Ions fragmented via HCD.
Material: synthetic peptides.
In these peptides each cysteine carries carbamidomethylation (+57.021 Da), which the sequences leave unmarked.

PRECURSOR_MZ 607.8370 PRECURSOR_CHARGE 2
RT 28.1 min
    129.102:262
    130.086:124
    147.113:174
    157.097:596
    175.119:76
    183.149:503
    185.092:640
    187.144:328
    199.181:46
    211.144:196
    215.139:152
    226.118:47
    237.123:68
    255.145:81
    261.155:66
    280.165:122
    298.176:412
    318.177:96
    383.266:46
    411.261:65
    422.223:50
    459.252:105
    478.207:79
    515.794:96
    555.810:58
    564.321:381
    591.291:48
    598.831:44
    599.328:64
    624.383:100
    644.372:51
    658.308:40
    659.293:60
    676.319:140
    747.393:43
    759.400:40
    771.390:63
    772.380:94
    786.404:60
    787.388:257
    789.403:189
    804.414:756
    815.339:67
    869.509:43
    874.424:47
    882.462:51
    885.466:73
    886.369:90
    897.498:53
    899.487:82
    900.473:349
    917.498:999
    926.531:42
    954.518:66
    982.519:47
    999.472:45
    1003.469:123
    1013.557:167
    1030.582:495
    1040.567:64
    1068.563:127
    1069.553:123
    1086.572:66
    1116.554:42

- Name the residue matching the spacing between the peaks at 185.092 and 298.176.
  Taking the difference yields 113.084, in agreement with leucine or isoleucine (L/I), residue mass 113.084.

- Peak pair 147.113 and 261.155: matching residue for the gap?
  A gap of 114.042 fits asparagine (N), residue mass 114.043.

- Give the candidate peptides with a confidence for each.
  1) SPILGRLCGNK | 0.99

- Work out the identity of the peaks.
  {"y1-H2O": 129.10, "y1-NH3": 130.09, "y1": 147.11, "a2": 157.10, "b2": 185.09, "y2": 261.16, "b3-H2O": 280.17, "b3": 298.18, "y3": 318.18, "a4": 383.27, "b4": 411.26, "y8(2+)": 459.25, "y4": 478.21, "y9(2+)": 515.79, "y10-NH3(2+)": 555.81, "y10(2+)": 564.32, "y5": 591.29, "parent-H2O(2+)": 598.83, "parent-NH3(2+)": 599.33, "b6": 624.38, "y6": 747.39, "y7-NH3": 787.39, "y7": 804.41, "b8": 897.50, "y8-NH3": 900.47, "y8": 917.50, "b9": 954.52, "y9-NH3": 1013.56, "y9": 1030.58, "a10": 1040.57, "b10": 1068.56}
Probably mixed in: PIEDDEQVIR, 2+, precursor 607.31. Ions: y1 175.12, b2 211.14, y5 644.37, y6 759.40, y7 874.42, y8 1003.47, y9 1116.55